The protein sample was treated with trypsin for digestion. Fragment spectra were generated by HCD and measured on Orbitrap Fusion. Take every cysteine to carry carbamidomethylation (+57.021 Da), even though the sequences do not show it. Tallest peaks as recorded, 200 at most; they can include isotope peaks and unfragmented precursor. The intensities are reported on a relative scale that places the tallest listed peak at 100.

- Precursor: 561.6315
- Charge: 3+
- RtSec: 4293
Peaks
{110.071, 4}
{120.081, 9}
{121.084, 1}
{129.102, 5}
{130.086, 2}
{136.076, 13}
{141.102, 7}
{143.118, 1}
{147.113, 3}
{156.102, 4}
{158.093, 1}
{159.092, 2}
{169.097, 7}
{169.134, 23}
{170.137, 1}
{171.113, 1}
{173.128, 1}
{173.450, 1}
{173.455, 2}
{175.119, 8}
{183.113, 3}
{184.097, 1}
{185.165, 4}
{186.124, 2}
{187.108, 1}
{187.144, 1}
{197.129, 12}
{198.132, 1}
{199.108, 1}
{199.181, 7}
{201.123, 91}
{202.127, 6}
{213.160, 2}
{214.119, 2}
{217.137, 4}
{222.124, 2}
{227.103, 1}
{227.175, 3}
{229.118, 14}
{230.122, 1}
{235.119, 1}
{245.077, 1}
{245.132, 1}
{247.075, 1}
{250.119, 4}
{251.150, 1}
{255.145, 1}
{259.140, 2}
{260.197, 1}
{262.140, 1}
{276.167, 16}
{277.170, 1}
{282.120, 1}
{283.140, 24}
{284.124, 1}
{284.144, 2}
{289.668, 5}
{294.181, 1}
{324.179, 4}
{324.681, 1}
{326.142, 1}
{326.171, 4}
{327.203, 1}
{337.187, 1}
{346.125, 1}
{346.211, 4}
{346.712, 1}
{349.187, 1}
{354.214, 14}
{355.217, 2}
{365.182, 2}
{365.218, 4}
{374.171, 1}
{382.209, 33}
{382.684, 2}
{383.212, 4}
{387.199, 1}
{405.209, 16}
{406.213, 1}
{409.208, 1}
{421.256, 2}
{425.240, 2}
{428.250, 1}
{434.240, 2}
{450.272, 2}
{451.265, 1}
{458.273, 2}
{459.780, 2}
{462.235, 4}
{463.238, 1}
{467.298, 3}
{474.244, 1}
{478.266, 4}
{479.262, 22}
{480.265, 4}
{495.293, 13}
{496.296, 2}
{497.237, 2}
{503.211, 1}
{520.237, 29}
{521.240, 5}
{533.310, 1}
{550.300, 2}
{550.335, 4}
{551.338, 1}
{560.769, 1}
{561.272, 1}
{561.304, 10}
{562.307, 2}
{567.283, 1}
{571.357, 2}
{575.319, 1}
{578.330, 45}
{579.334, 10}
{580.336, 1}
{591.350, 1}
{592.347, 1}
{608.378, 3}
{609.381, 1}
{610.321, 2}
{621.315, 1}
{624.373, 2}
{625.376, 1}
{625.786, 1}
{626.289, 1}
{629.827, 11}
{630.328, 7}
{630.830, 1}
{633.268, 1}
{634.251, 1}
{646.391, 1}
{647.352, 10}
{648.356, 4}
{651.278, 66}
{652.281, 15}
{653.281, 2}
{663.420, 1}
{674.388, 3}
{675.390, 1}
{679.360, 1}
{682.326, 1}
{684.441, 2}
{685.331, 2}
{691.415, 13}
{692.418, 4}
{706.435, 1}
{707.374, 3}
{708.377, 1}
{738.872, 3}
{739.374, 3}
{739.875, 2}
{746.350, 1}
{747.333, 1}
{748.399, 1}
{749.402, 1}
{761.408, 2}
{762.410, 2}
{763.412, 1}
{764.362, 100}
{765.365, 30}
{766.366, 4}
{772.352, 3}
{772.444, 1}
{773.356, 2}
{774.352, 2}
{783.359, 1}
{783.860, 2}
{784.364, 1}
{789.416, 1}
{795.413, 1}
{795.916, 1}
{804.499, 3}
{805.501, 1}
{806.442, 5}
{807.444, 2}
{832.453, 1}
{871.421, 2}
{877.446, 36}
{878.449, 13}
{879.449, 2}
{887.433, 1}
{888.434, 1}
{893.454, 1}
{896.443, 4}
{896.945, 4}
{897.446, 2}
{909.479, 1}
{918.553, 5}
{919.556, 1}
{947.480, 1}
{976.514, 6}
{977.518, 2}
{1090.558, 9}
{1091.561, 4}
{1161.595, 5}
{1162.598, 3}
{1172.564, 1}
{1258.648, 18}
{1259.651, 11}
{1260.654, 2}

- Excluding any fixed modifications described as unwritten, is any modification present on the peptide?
  No, there is none to report.

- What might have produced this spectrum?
  DIPVPANVIIMDETR
Match probability: 0.99

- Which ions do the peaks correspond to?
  {"764.36": "y6", "201.12": "a2", "651.28": "y5", "578.33": "int. PVPANV", "877.45": "y7", "382.21": "int. VPAN", "765.37": "y6 isotope", "520.24": "y4", "283.14": "int. PAN", "169.13": "int. PV-CO", "479.26": "int. PVPAN", "1258.65": "y11", "276.17": "y2", "405.21": "y3", "652.28": "y5 isotope", "229.12": "b2", "878.45": "y7 isotope", "495.29": "int. PANVI", "197.13": "int. PV", "629.83": "y11++", "1259.65": "y11 isotope", "579.33": "int. PVPANV isotope", "1090.56": "y9", "175.12": "y1", "199.18": "int. II-CO", "141.10": "int. PA-CO", "169.10": "int. PA", "630.33": "y11++ isotope", "202.13": "a2 isotope", "976.51": "y8", "521.24": "y4 isotope", "806.44": "b8", "1161.60": "y10", "766.37": "y6 2nd isotope", "1091.56": "y9 isotope", "185.17": "int. VI-CO", "383.21": "int. VPAN isotope", "217.14": "int. IM-CO", "365.22": "int. PVPA", "480.27": "int. PVPAN isotope", "326.17": "b3", "707.37": "b7", "608.38": "int. PANVII", "1162.60": "y10 isotope", "227.18": "int. II", "977.52": "y8 isotope", "496.30": "int. PANVI isotope", "1260.65": "y11 2nd isotope", "284.14": "int. PAN isotope", "186.12": "int. NV-CO", "382.68": "y6++", "879.45": "y7 2nd isotope", "653.28": "y5 2nd isotope", "214.12": "int. NV", "425.24": "b4", "259.14": "y2-NH3", "213.16": "int. VI", "807.44": "b8 isotope", "621.32": "y11-NH3++", "245.13": "int. IM", "158.09": "y1-NH3", "170.14": "int. PV-CO isotope", "327.20": "int. NVI", "374.17": "y6-NH3++", "406.21": "y3 isotope", "198.13": "int. PV isotope", "277.17": "y2 isotope", "746.35": "y6-H2O", "630.83": "y11++ 2nd isotope", "575.32": "b6-H2O", "387.20": "y3-H2O", "245.08": "int. DE", "326.14": "y5++", "230.12": "b2 isotope", "789.42": "b8-NH3", "609.38": "int. PANVII isotope", "294.18": "int. PVP", "634.25": "y5-NH3", "503.21": "y4-NH3", "708.38": "b7 isotope", "580.34": "int. PVPANV 2nd isotope", "247.08": "int. MD", "747.33": "y6-NH3", "346.13": "int. DET", "679.36": "y12++", "633.27": "y5-H2O"}

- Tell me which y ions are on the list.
  y1, y2, y3, y4, y5, y6, y7, y8, y9, y10, y11 and y12.

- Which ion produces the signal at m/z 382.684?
  The ion at m/z 382.684 is y6++, corresponding to the last 6 residues (IMDETR), charge 2+.